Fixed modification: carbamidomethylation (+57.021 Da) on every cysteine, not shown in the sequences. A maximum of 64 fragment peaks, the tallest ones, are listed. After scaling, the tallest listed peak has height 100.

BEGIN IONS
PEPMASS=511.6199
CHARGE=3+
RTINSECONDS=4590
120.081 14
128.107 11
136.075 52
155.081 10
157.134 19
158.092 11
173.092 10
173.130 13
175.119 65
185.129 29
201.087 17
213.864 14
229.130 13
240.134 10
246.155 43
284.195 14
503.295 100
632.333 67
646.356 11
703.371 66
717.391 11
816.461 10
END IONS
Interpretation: LGLYQAALAEGSLAR
How sure: 0.50
Could also be: LGLYQAALAEGSIAR (0.50)
I/L variants: identical fragment masses.
Peak assignments under the best match: imm. Y at 136.075, int. AL-CO at 157.134, y1-NH3 at 158.092, int. AE-CO at 173.092, y1 at 175.119, int. AL at 185.129, int. AE at 201.087, y2-NH3 at 229.130, y2 at 246.155, b3 at 284.195, y5 at 503.295, y6 at 632.333, b6 at 646.356, y7 at 703.371, b7 at 717.391, y8 at 816.461

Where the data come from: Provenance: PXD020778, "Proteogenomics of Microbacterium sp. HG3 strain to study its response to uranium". The sample was sourced from Microbacterium sp. Conditions of this sample: strain: HG3. The proteins had been digested by trypsin. Run on Q Exactive HF.